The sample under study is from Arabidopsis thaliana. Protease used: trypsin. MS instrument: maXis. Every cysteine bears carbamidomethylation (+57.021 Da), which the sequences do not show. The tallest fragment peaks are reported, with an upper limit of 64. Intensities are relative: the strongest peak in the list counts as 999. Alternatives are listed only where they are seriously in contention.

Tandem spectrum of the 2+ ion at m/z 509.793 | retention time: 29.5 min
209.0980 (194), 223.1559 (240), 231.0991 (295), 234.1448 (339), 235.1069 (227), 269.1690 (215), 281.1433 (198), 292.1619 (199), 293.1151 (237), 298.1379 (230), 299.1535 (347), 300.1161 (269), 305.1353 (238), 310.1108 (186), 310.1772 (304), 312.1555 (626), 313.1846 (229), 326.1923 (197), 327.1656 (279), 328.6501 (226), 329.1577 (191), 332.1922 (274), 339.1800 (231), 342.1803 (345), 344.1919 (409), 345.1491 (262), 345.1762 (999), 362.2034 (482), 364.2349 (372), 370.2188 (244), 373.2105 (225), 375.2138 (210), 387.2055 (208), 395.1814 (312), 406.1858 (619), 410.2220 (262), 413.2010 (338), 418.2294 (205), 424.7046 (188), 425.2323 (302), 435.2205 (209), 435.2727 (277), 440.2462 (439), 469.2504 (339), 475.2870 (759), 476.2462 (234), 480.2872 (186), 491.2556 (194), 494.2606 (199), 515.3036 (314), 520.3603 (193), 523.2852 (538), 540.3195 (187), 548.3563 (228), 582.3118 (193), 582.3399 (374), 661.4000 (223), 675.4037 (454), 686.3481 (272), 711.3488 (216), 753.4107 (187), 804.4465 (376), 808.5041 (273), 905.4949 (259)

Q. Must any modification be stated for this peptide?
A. The answer is no.

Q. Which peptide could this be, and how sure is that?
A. LTESLLQSK
Certainty: very strong, 99%

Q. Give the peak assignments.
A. y3-NH3 (345.1762); y4 (475.2870); y3 (362.2034); y6 (675.4037); y3-H2O (344.1919); y7 (804.4465); y2 (234.1448); b4-H2O (413.2010); y8 (905.4949)

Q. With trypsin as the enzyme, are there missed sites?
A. Zero missed sites.